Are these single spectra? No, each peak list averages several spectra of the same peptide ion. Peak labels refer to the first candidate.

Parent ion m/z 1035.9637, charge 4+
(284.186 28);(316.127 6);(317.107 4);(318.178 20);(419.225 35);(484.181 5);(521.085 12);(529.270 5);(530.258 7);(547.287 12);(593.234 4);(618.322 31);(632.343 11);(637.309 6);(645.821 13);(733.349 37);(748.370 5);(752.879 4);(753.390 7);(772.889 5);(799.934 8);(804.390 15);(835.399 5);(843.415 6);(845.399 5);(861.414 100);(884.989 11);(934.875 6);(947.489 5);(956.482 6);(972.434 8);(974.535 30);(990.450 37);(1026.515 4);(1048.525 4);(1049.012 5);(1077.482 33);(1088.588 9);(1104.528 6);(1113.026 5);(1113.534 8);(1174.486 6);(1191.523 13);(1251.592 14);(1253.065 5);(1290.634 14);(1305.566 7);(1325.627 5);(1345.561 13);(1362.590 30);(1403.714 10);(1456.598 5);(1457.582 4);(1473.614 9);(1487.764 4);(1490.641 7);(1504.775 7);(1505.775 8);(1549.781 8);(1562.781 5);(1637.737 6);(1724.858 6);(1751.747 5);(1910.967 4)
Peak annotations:
mz,ion
419.225,y4
547.287,y5
618.322,y6
733.349,y7
804.390,y8
990.450,y10
1077.482,y11
1191.523,y12
318.178,b3
632.343,b6
974.535,b9
1088.588,b10
1290.634,b12
645.821,b12++
1403.714,b13
1504.775,b14
752.879,b14++
1724.858,b16
1048.525,b19++
1113.026,b20++
1325.627,b23++
529.270,y5-H2O
530.258,y5-NH3
972.434,y10-H2O
1174.486,y12-NH3
1345.561,y14-H2O
1473.614,y15-H2O
637.309,b12-NH3++
1487.764,b14-NH3
772.889,b15-NH3++
1104.528,b20-NH3++
316.127,WE internal
317.107,NSD internal
753.390,b14++ 13C
1049.012,b19++ 13C
1113.534,b20++ 13C
1505.775,b14 13C
Possible identities:
- LGFKGETQINSDLTGYGQWEYN(+0.98)FQGN(+0.98)NSEGADAQTGNK 60%
- LGFKGETQINSDLTGYGQ(+0.98)WEYN(+0.98)FQGNNSEGADAQTGNK 25%
- LGFKGETQINSDLTGYGQWEYN(+0.98)FQ(+0.98)GNNSEGADAQTGNK 5%
Localization is not certain.
Species: Escherichia coli

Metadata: Source organism: Escherichia coli. Fragmented by HCD.